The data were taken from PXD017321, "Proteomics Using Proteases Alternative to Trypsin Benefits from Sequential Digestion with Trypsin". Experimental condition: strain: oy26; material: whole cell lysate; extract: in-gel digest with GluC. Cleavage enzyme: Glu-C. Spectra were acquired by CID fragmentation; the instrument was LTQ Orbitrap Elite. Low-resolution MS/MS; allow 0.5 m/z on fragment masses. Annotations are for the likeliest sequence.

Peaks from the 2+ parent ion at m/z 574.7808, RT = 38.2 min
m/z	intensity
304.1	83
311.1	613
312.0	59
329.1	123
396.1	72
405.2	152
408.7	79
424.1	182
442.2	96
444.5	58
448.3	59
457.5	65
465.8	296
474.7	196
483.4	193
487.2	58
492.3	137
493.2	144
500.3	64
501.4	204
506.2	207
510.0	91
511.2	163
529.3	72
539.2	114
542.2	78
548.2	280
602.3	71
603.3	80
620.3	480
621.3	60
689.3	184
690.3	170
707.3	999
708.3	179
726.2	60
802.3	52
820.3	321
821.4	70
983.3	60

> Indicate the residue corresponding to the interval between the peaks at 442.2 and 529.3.
The peaks are 87.1 apart, matching serine (S) with residue mass 87.0.

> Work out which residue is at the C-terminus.
Glutamate, symbol E.

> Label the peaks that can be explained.
* 304.1 = y2 +RE
* 405.2 = y3 +T
* 506.2 = y4 +T
* 620.3 = y5 +N
* 707.3 = y6 +S
* 820.3 = y7 +L
* 474.7 = y8(2+) +Q
* 329.1 = b3 +EAQ
* 442.2 = b4 +L
* 529.3 = b5 +S
* 602.3 = y5-H2O
* 603.3 = y5-NH3
* 689.3 = y6-H2O
* 802.3 = y7-H2O
* 465.8 = y8-H2O(2+)
* 424.1 = b4-H2O
* 511.2 = b5-H2O
* 726.2 = b7-H2O
* 983.3 = b9-H2O
* 311.1 = b3-H2O or y5(2+)
* 501.4 = b9(2+) or y9-H2O(2+)
* 621.3 = y5 iso1
* 708.3 = y6 iso1
* 821.4 = y7 iso1

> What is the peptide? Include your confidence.
1. EAQLSNTTRE (prob. 99%)